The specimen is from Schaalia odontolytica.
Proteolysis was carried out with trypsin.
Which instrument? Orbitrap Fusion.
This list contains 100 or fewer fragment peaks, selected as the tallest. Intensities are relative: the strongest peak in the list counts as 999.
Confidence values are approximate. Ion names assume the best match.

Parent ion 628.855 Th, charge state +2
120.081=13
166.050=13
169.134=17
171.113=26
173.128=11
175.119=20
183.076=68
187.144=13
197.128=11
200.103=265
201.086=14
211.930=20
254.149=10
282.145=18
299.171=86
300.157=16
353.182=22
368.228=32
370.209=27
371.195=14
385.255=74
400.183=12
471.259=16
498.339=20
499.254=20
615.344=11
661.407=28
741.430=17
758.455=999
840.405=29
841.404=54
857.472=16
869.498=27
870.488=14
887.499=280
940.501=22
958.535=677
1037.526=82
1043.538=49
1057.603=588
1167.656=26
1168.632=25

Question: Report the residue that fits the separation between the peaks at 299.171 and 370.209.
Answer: With a residue mass of 71.037, alanine (A) matches the gap of 71.038.

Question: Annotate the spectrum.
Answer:
175.119  y(1)
385.255  y(3)
498.339  y(4)
661.407  y(5)
758.455  y(6)
887.499  y(7)
958.535  y(8)
1057.603  y(9)
200.103  b(2)
299.171  b(3)
370.209  b(4)
499.254  b(5)
368.228  y(3)-NH3
741.430  y(6)-NH3
471.259  y(8)-NH3^2
1167.656  y(10)-H2O
1168.632  y(10)-NH3
183.076  b(2)-NH3
282.145  b(3)-NH3
353.182  b(4)-NH3
171.113  int. VA
201.086  int. AE
300.157  int. VAE

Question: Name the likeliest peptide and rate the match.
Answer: AQVAEPYLPLR [99%]

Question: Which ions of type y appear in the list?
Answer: y1, y3, y4, y5, y6, y7, y8 and y9.

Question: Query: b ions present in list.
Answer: b2, b3, b4 and b5.

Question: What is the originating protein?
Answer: Uridylate kinase (pyrH, A0A0V8RTE1), residues 105 to 115.

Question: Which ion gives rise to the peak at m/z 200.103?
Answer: The peak at m/z 200.103 is assigned to b(2), which represents the first 2 residues (AQ), charge 1+.